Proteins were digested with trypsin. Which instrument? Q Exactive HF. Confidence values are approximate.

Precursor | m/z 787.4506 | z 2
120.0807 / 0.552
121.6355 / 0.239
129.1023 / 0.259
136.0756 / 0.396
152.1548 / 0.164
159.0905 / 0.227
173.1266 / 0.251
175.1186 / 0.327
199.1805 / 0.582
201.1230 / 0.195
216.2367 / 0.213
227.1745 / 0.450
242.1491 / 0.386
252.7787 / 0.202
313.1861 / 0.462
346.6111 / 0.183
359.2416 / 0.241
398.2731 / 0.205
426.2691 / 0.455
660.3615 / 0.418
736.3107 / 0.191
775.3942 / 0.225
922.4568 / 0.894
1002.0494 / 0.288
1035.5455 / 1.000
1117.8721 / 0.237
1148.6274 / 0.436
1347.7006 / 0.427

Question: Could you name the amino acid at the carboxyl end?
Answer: The residue is arginine (R).

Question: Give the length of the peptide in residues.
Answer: It contains 15 residues.

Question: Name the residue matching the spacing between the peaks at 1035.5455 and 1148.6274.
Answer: Taking the difference yields 113.0819, in agreement with leucine or isoleucine (L/I), residue mass 113.0841.

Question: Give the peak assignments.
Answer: 175.1186 y1, 359.2416 y3, 660.3615 y6, 775.3942 y7, 922.4568 y8, 1035.5455 y9, 1148.6274 y10, 1347.7006 y13, 227.1745 b2, 426.2691 b5, 199.1805 a2, 398.2731 a5, 242.1491 int. LAG, 313.1861 int. LAGA, 120.0807 Imm-F

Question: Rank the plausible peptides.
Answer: LLAGAIIFDSVDIAR (firm, 99%)

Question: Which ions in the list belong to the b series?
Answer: b2 and b5.

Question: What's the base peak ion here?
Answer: The annotation at m/z 1035.5455 is y9, which stands for the last 9 residues (IFDSVDIAR), charge 1+.